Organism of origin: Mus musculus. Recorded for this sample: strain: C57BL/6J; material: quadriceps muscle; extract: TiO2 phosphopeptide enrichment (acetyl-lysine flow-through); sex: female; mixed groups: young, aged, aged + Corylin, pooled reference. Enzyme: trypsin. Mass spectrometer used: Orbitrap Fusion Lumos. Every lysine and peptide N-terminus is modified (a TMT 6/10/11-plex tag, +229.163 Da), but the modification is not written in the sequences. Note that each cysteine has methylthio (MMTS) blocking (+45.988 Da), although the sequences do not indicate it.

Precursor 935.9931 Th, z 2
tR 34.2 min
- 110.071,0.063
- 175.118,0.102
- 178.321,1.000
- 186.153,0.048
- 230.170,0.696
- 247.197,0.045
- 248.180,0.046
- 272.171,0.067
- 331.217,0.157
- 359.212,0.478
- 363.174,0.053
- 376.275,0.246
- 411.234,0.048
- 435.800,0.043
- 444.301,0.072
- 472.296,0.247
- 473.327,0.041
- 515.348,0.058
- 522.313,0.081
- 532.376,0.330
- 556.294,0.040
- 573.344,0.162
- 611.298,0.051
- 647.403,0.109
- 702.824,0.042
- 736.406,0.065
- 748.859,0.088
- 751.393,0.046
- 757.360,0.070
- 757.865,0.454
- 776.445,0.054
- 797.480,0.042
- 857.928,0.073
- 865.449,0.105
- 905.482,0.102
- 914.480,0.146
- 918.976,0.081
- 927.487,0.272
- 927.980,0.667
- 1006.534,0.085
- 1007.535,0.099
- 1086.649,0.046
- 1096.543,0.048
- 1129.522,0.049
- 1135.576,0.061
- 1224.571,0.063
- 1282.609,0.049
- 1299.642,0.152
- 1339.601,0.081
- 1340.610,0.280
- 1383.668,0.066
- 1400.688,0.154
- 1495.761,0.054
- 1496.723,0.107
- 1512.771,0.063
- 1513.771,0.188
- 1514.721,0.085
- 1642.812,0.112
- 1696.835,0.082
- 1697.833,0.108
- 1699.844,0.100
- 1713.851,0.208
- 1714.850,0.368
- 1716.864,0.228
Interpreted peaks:
  230.170 cleaved tag
  359.212 b1
  532.376 y2
  927.487 precursor-NH3 2+
  472.296 b2
  376.275 y1
  573.344 b3
  331.217 a1
  647.403 y3
  865.449 b5
  905.482 y5
  1007.535 y6 isotope
  1006.534 y6
  1339.601 b9
  444.301 a2
  736.406 b4
  1224.571 b8
  1512.771 y10
  1135.576 y7
  515.348 y2-NH3
  776.445 y4
Match: ELTYQ(deam)TEEDRK
Estimated confidence: 99%
PTMs: deamidation on Q5; Monoisotopic mass: 1869.9726 Da; Share of listed intensity explained: 38%; Bond coverage: 10 of 10; Order not shown by the fragments: none